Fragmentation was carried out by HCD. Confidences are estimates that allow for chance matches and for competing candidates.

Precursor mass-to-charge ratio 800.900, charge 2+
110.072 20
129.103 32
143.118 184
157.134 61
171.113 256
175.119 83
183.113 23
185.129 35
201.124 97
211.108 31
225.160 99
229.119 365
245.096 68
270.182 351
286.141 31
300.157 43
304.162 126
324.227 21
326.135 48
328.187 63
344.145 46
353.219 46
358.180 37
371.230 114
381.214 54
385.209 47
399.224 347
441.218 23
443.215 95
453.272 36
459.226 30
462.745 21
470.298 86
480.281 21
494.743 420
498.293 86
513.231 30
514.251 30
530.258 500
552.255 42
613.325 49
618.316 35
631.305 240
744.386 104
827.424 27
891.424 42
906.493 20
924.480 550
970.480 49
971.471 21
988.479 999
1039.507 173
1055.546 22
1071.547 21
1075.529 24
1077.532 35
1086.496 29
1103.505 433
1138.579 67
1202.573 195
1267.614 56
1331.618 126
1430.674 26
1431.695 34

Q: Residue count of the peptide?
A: 14 residues.

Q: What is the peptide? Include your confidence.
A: GIVEVDPM(ox)LTPEER - confident, 99%

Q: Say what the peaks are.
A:
- a(2)+, 143.118
- b(2)+, 171.113
- y(1)+, 175.119
- VE-CO internal, 201.124
- VE-H2O internal, 211.108
- VE internal, 229.119
- PM(ox) internal, 245.096
- b(3)+, 270.182
- y(2)+, 304.162
- EVD-H2O internal, 326.135
- VEV internal, 328.187
- EVD internal, 344.145
- PM(ox)L internal, 358.180
- a(4)+, 371.230
- b(4)-H2O+, 381.214
- b(4)+, 399.224
- VEVD internal, 443.215
- PM(ox)LT internal, 459.226
- y(8)-CH4SO++, 462.745
- a(5)+, 470.298
- b(5)-H2O+, 480.281
- y(8)++, 494.743
- b(5)+, 498.293
- y(4)-NH3+, 513.231
- y(4)+, 530.258
- y(9)++, 552.255
- b(6)+, 613.325
- y(5)+, 631.305
- y(6)+, 744.386
- y(7)-CH4SO+, 827.424
- y(7)+, 891.424
- b(9)-CH4SO+, 906.493
- y(8)-CH4SO+, 924.480
- y(8)+, 988.479
- y(9)-CH4SO+, 1039.507
- b(10)+, 1071.547
- y(9)+, 1103.505
- y(10)-CH4SO+, 1138.579
- y(10)+, 1202.573
- y(11)-CH4SO+, 1267.614
- y(11)+, 1331.618
- y(12)+, 1430.674

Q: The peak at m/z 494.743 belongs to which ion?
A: At m/z 494.743: y(8)++, corresponding to the last 8 residues (PMLTPEER), charge 2+.

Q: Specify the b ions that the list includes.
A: b2, b3, b4, b5, b6 and b10.

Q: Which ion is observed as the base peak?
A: The ion observed at m/z 988.479 is y(8)+. It represents the last 8 residues (PMLTPEER), charge 1+.